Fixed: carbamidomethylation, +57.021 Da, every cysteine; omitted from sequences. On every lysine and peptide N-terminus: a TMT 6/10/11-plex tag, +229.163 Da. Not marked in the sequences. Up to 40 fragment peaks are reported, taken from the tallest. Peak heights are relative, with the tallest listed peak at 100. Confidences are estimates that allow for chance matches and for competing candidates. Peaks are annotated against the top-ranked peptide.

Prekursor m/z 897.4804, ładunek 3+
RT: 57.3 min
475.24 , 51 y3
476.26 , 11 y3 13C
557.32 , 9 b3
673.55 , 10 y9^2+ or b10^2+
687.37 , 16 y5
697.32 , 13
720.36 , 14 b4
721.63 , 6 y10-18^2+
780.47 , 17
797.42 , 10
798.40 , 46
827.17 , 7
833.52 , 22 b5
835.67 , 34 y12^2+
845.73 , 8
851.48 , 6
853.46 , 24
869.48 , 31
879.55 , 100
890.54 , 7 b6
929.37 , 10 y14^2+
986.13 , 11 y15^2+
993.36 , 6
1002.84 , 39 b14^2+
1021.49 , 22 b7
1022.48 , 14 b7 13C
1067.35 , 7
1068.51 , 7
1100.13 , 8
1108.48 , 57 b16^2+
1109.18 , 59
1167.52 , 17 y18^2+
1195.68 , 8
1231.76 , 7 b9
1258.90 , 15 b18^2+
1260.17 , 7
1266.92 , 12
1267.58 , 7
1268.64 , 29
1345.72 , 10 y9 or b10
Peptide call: QAQYLGMPINGPFKPDHYR, probability 99%
Calculated monoisotopic mass: 2689.4205 Da | Error: -0.4 ppm | Explained intensity: 48% | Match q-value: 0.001 | Residues whose order the peaks leave open: A2-Q3, P8-I9, N10-K14, P15-D16, H17-Y18

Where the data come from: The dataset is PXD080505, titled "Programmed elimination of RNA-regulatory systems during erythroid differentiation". Species listed for the study: Homo sapiens and Mus musculus. Recorded for this sample: material: sorted blood reticulocytes; method: TMT multiplexed, SPS-MS3 with FAIMS; fraction: BPRP fraction 03. Enzyme used for proteolysis: trypsin. Precursors were fragmented using CID. MS2 resolution: low (0.5 m/z tolerance).